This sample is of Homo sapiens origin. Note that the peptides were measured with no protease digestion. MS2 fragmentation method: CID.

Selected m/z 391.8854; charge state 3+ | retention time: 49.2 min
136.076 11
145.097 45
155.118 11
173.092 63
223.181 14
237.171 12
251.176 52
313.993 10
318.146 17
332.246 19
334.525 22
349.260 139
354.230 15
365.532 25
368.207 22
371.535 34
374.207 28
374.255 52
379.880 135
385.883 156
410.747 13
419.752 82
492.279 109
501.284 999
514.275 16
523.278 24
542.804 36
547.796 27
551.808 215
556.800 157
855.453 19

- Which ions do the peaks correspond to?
  - 501.284: y7 2+
- 551.808: y8 2+
- 385.883: p-H2O 3+
- 419.752: y6 2+
- 173.092: b2
- 145.097: a2
- 542.804: y8-H2O 2+
- 368.207: y8 3+
- 334.525: y7 3+
- 318.146: b3-H2O
- 514.275: b8 2+
- 354.230: y5 2+
- 136.076: imm. Y

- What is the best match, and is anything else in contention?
  ATYMRIYKK (confident)